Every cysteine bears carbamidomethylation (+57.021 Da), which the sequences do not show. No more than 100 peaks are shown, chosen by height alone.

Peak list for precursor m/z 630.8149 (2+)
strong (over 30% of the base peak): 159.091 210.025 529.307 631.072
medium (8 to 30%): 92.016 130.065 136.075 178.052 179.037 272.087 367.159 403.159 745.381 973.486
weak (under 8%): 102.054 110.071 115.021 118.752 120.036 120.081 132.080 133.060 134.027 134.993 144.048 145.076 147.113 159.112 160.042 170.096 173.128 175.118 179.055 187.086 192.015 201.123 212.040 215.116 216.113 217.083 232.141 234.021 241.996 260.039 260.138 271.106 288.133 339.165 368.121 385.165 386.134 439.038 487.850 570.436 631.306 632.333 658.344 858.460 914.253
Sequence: WTDISEPSIGR
Match confidence: 0.99
Competing matches: n/a
Modified residues: none
Chemical formula: C55H85N15O19
Error: +0.5 ppm
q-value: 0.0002
Peptide ends: one end was not made by the enzyme
Identified fragments: {"102.054": "immonium E", "159.091": "immonium W", "175.118": "y1", "232.141": "y2", "260.138": "a2", "288.133": "b2", "403.159": "b3", "529.307": "y5", "658.344": "y6", "745.381": "y7", "858.460": "y8", "973.486": "y9"}

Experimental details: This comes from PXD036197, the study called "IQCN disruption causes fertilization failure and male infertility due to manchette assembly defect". Species sampled: Mus musculus. Conditions of this sample: strain: C57BL/6J; material: testis; time: 8 weeks of age; extract: calmodulin immunoprecipitation eluate. For digestion, trypsin was used. The instrument was Q Exactive HF. The peak lists were processed by MaxQuant, which moves fragments of known charge to their 1+ m/z.